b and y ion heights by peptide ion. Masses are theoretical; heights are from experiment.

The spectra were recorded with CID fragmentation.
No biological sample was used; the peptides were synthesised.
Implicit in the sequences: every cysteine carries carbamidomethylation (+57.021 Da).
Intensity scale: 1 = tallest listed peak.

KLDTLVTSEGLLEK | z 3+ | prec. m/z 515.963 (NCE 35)
1157.641 = 0.003 [b11]
1044.557 = 0.021 [b10]
987.536 = 0.003 [b9]
975.536 = 0.020 [y9]
876.467 = 0.436 [y8]
858.493 = 0.089 [b8]
775.420 = 0.391 [y7]
771.461 = 0.292 [b7]
709.393 = 0.039 [y13(2+)]
700.388 = 0.519 [b13(2+)]
688.388 = 0.381 [y6]
670.413 = 0.768 [b6]
635.866 = 0.409 [b12(2+)]
595.337 = 0.013 [y11(2+)]
579.324 = 0.228 [b11(2+)]
571.345 = 0.496 [b5]
559.345 = 0.996 [y5]
522.782 = 0.043 [b10(2+)]
502.324 = 0.161 [y4]
494.271 = 0.864 [b9(2+)]
488.271 = 0.319 [y9(2+)]
458.261 = 0.087 [b4]
438.737 = 1.000 [y8(2+)]
429.750 = 0.216 [b8(2+)]
389.239 = 0.212 [y3]
388.213 = 0.305 [y7(2+)]
386.234 = 0.517 [b7(2+)]
357.213 = 0.091 [b3]
335.710 = 0.247 [b6(2+)]
286.176 = 0.026 [b5(2+)]
280.176 = 0.003 [y5(2+)]
276.155 = 0.177 [y2]
242.186 = 0.021 [b2]
195.123 = 0.016 [y3(2+)]
147.113 = 0.023 [y1]

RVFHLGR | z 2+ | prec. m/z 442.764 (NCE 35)
728.420 = 0.905 [y6]
710.410 = 1.000 [b6]
653.388 = 0.365 [b5]
629.352 = 0.560 [y5]
540.304 = 0.594 [b4]
482.283 = 0.298 [y4]
403.245 = 0.266 [b3]
364.714 = 0.280 [y6(2+)]
355.708 = 0.503 [b6(2+)]
345.224 = 0.216 [y3]
327.198 = 0.174 [b5(2+)]
315.180 = 0.140 [y5(2+)]
270.656 = 0.162 [b4(2+)]
256.177 = 0.075 [b2]
232.140 = 0.152 [y2]
175.119 = 1.000 [y1]

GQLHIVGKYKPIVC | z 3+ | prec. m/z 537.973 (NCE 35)
1176.681 = 0.002 [y10]
1124.657 = 0.005 [b10]
1063.597 = 0.004 [y9]
996.562 = 0.006 [b9]
964.528 = 0.009 [y8]
907.507 = 0.002 [y7]
833.499 = 0.021 [b8]
779.412 = 0.071 [y6]
717.435 = 1.000 [b13(2+)]
713.916 = 0.474 [y12(2+)]
705.404 = 0.047 [b7]
667.901 = 0.182 [b12(2+)]
657.374 = 0.218 [y11(2+)]
648.383 = 0.074 [b6]
616.349 = 0.021 [y5]
611.359 = 0.008 [b11(2+)]
588.844 = 0.052 [y10(2+)]
562.832 = 0.033 [b10(2+)]
549.314 = 0.053 [b5]
532.302 = 0.033 [y9(2+)]
498.785 = 0.030 [b9(2+)]
488.254 = 0.042 [y4]
482.768 = 0.050 [y8(2+)]
454.257 = 0.015 [y7(2+)]
436.230 = 0.038 [b4]
417.253 = 0.029 [b8(2+)]
391.201 = 0.016 [y3]
390.210 = 0.024 [y6(2+)]
353.206 = 0.001 [b7(2+)]
324.695 = 0.005 [b6(2+)]
299.171 = 0.014 [b3]
278.117 = 0.040 [y2]
275.161 = 0.001 [b5(2+)]
186.087 = 0.049 [b2]
179.048 = 0.130 [y1]

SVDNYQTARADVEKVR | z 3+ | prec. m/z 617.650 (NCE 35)
1449.661 = 0.004 [b13]
1320.618 = 0.003 [b12]
1221.549 = 0.027 [b11]
1144.643 = 0.001 [y10]
1106.522 = 0.006 [b10]
1043.596 = 0.001 [y9]
1035.485 = 0.048 [b9]
972.559 = 0.001 [y8]
882.455 = 0.044 [y15(2+)]
879.384 = 0.015 [b8]
838.916 = 0.118 [b15(2+)]
816.457 = 0.120 [y7]
808.347 = 0.018 [b7]
789.381 = 0.027 [b14(2+)]
775.408 = 1.000 [y13(2+)]
745.420 = 0.071 [y6]
725.334 = 0.019 [b13(2+)]
718.386 = 0.458 [y12(2+)]
707.299 = 0.030 [b6]
660.813 = 0.027 [b12(2+)]
636.855 = 0.672 [y11(2+)]
630.393 = 0.158 [y5]
611.278 = 0.022 [b11(2+)]
579.241 = 0.180 [b5]
553.765 = 0.019 [b10(2+)]
531.325 = 0.136 [y4]
522.301 = 0.002 [y9(2+)]
486.783 = 0.212 [y8(2+)]
416.178 = 0.033 [b4]
408.732 = 0.012 [y7(2+)]
402.282 = 0.094 [y3]
373.214 = 0.011 [y6(2+)]
315.700 = 0.088 [y5(2+)]
302.135 = 0.056 [b3]
274.187 = 0.022 [y2]
266.166 = 0.009 [y4(2+)]
187.108 = 0.097 [b2]
175.119 = 0.006 [y1]

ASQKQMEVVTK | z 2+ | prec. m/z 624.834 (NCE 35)
1177.625 = 0.002 [y10]
1102.556 = 0.162 [b10]
1090.593 = 0.041 [y9]
1001.508 = 0.417 [b9]
962.534 = 0.471 [y8]
902.440 = 0.260 [b8]
834.439 = 1.000 [y7]
803.372 = 0.282 [b7]
706.380 = 0.523 [y6]
674.329 = 0.090 [b6]
589.316 = 0.418 [y10(2+)]
575.340 = 0.212 [y5]
551.782 = 0.076 [b10(2+)]
545.800 = 0.178 [y9(2+)]
543.289 = 0.262 [b5]
501.258 = 0.025 [b9(2+)]
481.771 = 0.103 [y8(2+)]
451.724 = 0.037 [b8(2+)]
446.297 = 0.432 [y4]
417.723 = 0.005 [y7(2+)]
415.230 = 0.063 [b4]
402.189 = 0.015 [b7(2+)]
347.229 = 0.247 [y3]
288.174 = 0.004 [y5(2+)]
287.135 = 0.043 [b3]
272.148 = 0.005 [b5(2+)]
248.160 = 0.336 [y2]

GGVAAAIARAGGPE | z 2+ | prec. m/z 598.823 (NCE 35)
1082.595 = 0.004 [y12]
1049.585 = 0.014 [b13]
983.527 = 0.023 [y11]
952.532 = 0.502 [b12]
912.490 = 0.152 [y10]
895.511 = 1.000 [b11]
841.453 = 0.396 [y9]
838.489 = 0.403 [b10]
770.416 = 0.584 [y8]
767.452 = 0.744 [b9]
657.331 = 0.962 [y7]
611.351 = 0.323 [b8]
586.294 = 0.538 [y6]
570.312 = 0.010 [y13(2+)]
540.314 = 0.624 [b7]
525.296 = 0.115 [b13(2+)]
492.267 = 0.066 [y11(2+)]
476.770 = 0.038 [b12(2+)]
456.749 = 0.008 [y10(2+)]
448.259 = 0.006 [b11(2+)]
430.193 = 0.494 [y5]
427.230 = 0.348 [b6]
421.230 = 0.019 [y9(2+)]
419.748 = 0.013 [b10(2+)]
385.711 = 0.006 [y8(2+)]
384.230 = 0.011 [b9(2+)]
359.156 = 0.185 [y4]
356.193 = 0.142 [b5]
329.169 = 0.011 [y7(2+)]
302.135 = 0.446 [y3]
285.156 = 0.061 [b4]
245.113 = 0.383 [y2]
214.119 = 0.022 [b3]

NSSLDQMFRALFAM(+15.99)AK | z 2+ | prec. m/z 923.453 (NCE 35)
1699.793 = 0.175 [b15]
1644.824 = 0.016 [y14]
1628.756 = 0.150 [b14]
1557.792 = 0.040 [y13]
1481.721 = 0.498 [b13]
1444.708 = 0.105 [y12]
1410.683 = 0.551 [b12]
1329.681 = 0.223 [y11]
1263.615 = 0.753 [b11]
1201.622 = 0.134 [y10]
1150.531 = 0.273 [b10]
1079.494 = 0.201 [b9]
1070.582 = 0.171 [y9]
866.431 = 0.300 [y15(2+)]
850.400 = 0.322 [b15(2+)]
822.915 = 0.180 [y14(2+)]
814.882 = 0.141 [b14(2+)]
779.399 = 0.270 [y13(2+)]
776.324 = 0.279 [b7]
767.412 = 0.279 [y7]
741.364 = 0.314 [b13(2+)]
722.857 = 0.117 [y12(2+)]
696.375 = 0.110 [y6]
665.344 = 1.000 [y11(2+)]
645.284 = 0.072 [b6]
632.311 = 0.195 [b11(2+)]
601.315 = 0.048 [y10(2+)]
583.291 = 0.259 [y5]
575.769 = 0.054 [b10(2+)]
540.251 = 0.050 [b9(2+)]
517.225 = 0.123 [b5]
462.260 = 0.023 [y8(2+)]
436.222 = 0.203 [y4]
402.198 = 0.030 [b4]
365.185 = 0.153 [y3]
289.114 = 0.041 [b3]

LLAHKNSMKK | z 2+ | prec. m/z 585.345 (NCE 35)
1056.598 = 0.020 [y9]
1023.577 = 0.362 [b9]
943.514 = 0.034 [y8]
895.482 = 0.080 [b8]
872.477 = 0.176 [y7]
735.418 = 0.271 [y6]
607.323 = 0.105 [y5]
563.366 = 0.198 [b5]
528.803 = 0.173 [y9(2+)]
512.292 = 1.000 [b9(2+)]
472.261 = 0.231 [y8(2+)]
435.271 = 0.094 [b4]
298.213 = 0.037 [b3]
275.208 = 0.094 [y2]
227.175 = 0.132 [b2]

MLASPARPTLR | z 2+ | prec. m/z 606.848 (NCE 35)
1081.648 = 0.009 [y10]
1038.576 = 1.000 [b10]
968.564 = 0.144 [y9]
925.492 = 0.111 [b9]
897.526 = 0.113 [y8]
824.445 = 0.036 [b8]
810.494 = 0.269 [y7]
727.392 = 0.596 [b7]
713.442 = 0.042 [y6]
642.405 = 0.038 [y5]
571.291 = 0.082 [b6]
541.327 = 0.197 [y10(2+)]
519.792 = 0.046 [b10(2+)]
500.254 = 0.041 [b5]
486.303 = 0.914 [y4]
484.785 = 0.400 [y9(2+)]
463.250 = 0.033 [b9(2+)]
449.267 = 0.263 [y8(2+)]
405.751 = 0.327 [y7(2+)]
403.201 = 0.103 [b4]
389.251 = 0.023 [y3]
364.200 = 0.007 [b7(2+)]
357.224 = 0.040 [y6(2+)]
321.706 = 0.020 [y5(2+)]
316.169 = 0.365 [b3]
288.203 = 0.097 [y2]
245.132 = 0.395 [b2]
175.119 = 0.154 [y1]